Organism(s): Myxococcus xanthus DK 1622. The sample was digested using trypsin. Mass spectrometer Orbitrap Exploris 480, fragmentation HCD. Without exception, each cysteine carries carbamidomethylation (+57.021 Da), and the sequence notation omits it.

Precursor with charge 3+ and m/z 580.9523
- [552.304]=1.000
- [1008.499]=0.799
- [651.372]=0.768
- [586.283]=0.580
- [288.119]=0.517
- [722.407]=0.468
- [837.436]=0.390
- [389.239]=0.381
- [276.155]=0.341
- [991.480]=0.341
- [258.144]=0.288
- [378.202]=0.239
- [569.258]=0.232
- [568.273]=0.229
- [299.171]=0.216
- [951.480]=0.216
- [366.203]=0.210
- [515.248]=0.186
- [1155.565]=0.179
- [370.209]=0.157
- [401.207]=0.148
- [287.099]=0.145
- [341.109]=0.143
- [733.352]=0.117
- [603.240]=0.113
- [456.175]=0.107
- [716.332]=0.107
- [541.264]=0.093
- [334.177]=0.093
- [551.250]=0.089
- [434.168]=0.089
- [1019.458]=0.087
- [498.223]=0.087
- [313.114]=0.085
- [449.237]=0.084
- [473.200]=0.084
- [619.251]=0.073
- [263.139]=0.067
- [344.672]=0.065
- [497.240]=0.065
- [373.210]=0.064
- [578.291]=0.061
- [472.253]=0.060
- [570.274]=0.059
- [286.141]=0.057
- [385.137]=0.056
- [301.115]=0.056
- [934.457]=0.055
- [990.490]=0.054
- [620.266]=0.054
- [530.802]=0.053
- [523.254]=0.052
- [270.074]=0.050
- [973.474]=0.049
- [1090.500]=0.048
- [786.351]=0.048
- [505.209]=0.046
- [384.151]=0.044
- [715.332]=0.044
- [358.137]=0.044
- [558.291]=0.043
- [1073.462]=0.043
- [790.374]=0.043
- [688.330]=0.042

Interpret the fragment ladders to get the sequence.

Converting the precursor at m/z 580.9523 (3+) to neutral mass gives 1739.835 Da.

y series, C-terminal residue first, counted from water plus a proton (19.018):
y2 276.155: +257.137 = a gap (could be E + K, or R + T, in either order)
y3 389.239: +113.084 = L/I
y4 552.304: +163.065 = Y
y5 651.372: +99.068 = V
y6 722.407: +71.035 = A
y7 837.436: +115.029 = D
y8 951.480: +114.044 = N
y9 1008.499: +57.019 = G
y10 1155.565: +147.066 = F
MH+ - last y ion: 585.28 = a gap, not read here

b series from the N-terminal end, starting value H+ (1.007):
b? 288.119: +287.112 = a gap (could be T + W, in either order)
b? 401.207: +113.088 = L/I
b? 515.248: +114.041 = N
b? 586.283: +71.035 = A
b? 733.352: +147.069 = F
b? 790.374: +57.022 = G

So far the sequence reads <287.112>LNAFGNDAVYL<257.137>, with masses in place of the unread parts. Leu and Ile weigh the same, so both are written L.

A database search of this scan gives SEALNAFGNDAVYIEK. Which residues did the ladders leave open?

287.112: SEA, 287.112 by calculation
257.137: EK, 257.138 by calculation
Peptide mass: 1739.837 Da (calculated).

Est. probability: 99%
Peak labels:
258.14 → y2-H2O
263.14 → VY internal
276.16 → y2
286.14 → DAV internal
287.10 → GND internal
288.12 → b3
299.17 → ALN internal
301.12 → NDA internal
334.18 → AVY internal
358.14 → GNDA internal
370.21 → ALNA internal
373.21 → a4
389.24 → y3
401.21 → b4
434.17 → FGND internal
497.24 → b5-H2O
498.22 → b5-NH3
515.25 → b5
552.30 → y4
558.29 → a6
568.27 → b6-H2O
569.26 → b6-NH3
578.29 → y10^2
586.28 → b6
651.37 → y5
716.33 → b7-NH3
722.41 → y6
733.35 → b7
790.37 → b8
837.44 → y7
934.46 → y8-NH3
951.48 → y8
990.49 → y9-H2O
991.48 → y9-NH3
1008.50 → y9
1073.46 → b11-NH3
1155.57 → y10